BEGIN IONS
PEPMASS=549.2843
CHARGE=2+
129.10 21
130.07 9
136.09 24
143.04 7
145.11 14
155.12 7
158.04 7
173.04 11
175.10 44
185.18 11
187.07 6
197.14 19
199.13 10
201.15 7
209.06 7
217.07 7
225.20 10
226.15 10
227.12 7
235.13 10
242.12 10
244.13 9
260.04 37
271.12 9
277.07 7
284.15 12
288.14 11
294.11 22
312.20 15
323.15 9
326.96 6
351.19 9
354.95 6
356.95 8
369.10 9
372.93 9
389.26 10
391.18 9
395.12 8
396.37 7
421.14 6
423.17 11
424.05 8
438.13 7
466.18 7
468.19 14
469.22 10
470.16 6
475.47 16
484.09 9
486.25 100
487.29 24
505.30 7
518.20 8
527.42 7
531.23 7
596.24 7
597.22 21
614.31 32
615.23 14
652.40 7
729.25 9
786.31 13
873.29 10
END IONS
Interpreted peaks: 158.04 y_1-17, 175.10 y_1, 197.14 a_2, 225.20 b_2, 271.12 y_2-17, 284.15 a_3, 288.14 y_2, 294.11 b_3-18, 312.20 b_3, 351.19 b_4-18, 369.10 b_4, 389.26 y_3, 466.18 b_5-18, 468.19 y_4-18, 484.09 b_5, 486.25 y_4, 487.29 y_4+i, 596.24 y_5-18, 614.31 y_5, 615.23 y_5+i, 729.25 y_6, 786.31 y_7, 873.29 y_8
Matches:
1) (-nh3)-QLSGDQPTIR [99%]
Mods: ammonia loss on the N-terminus
Molecular formula: C46H76N14O17
Theoretical neutral mass: 1096.5513 Da
Precursor error: +2.5 ppm

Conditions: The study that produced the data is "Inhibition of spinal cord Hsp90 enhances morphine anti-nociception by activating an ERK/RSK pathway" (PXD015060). Species sampled: Mus musculus. Recorded for this sample: material: spinal cord lysate; extract: SDS-PAGE gel slice, in-gel trypsin digest. The measurements were made on Orbitrap Fusion Lumos. Expect fragment mass errors of up to 0.5 m/z.